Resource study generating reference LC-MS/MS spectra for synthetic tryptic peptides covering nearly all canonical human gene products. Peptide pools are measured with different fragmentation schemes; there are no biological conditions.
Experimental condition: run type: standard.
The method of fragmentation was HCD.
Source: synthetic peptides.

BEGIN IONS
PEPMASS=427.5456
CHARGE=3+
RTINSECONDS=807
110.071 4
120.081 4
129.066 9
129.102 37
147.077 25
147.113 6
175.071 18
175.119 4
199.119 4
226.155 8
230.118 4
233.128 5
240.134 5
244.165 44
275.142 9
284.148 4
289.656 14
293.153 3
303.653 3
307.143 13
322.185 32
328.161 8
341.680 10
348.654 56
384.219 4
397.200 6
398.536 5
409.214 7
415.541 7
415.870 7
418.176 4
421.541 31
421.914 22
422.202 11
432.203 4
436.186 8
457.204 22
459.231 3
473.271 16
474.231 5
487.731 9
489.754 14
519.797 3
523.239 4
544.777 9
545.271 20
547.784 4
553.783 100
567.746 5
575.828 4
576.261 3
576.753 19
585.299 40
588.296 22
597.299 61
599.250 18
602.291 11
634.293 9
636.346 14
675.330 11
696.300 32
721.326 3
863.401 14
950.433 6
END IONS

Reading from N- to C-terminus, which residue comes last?
Lysine (K)

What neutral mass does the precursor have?
In daltons, 1279.615, from (m/z − 1.00728) × 3.

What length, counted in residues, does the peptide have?
The peptide has 11 residues.

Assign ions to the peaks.
y1 +K at 147.113, y2 +P at 244.165, y4 +TQ at 473.271, y5 +D at 588.296, y6 +S at 675.330, y8^2 +RF at 489.754, y9^2 +Q at 553.783, y10^2 +S at 597.299, y10^3 at 398.536, b2 +SS at 175.071, b4 +QR at 459.231, b4^2 at 230.118, b5^2 +F at 303.653, y1-H2O at 129.102, y2-H2O at 226.155, y9-H2O^2 at 544.777, y9-NH3^2 at 545.271, a2 at 147.077, precursor-H2O^3 at 421.541, imm F at 120.081

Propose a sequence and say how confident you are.
1. SSQRFSDTQPK (0.99)